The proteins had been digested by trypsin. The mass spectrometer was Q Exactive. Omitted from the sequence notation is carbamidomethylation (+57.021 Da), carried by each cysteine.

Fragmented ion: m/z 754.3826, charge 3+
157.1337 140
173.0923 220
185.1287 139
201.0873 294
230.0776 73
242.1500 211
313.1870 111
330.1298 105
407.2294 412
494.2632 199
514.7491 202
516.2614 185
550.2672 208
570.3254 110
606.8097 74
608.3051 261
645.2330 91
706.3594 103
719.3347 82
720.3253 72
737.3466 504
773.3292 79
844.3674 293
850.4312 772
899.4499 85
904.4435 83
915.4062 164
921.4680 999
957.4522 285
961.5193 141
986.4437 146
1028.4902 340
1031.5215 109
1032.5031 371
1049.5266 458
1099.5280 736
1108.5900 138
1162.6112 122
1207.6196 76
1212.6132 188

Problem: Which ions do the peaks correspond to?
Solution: int AI-CO (157.1337) | a2 (173.0923) | int AI (185.1287) | b2 (201.0873) | int LQ (242.1500) | int ALQ (313.1870) | b3 (330.1298) | y3 (407.2294) | y4 (494.2632) | b10²⁺ (514.7491) | y9-H2O²⁺ (516.2614) | b11²⁺ (550.2672) | b12²⁺ (606.8097) | y5 (608.3051) | b6 (645.2330) | b14²⁺ (706.3594) | y6-H2O (719.3347) | y6-NH3 (720.3253) | y6 (737.3466) | b7 (773.3292) | b8 (844.3674) | y7 (850.4312) | y8-NH3 (904.4435) | y8 (921.4680) | b9 (957.4522) | b10 (1028.4902) | y9-H2O (1031.5215) | y9-NH3 (1032.5031) | y9 (1049.5266) | b11 (1099.5280) | y10 (1162.6112) | b12 (1212.6132)

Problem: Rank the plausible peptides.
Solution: {"AEEEADKAIAALQALENSPYK": "confident"}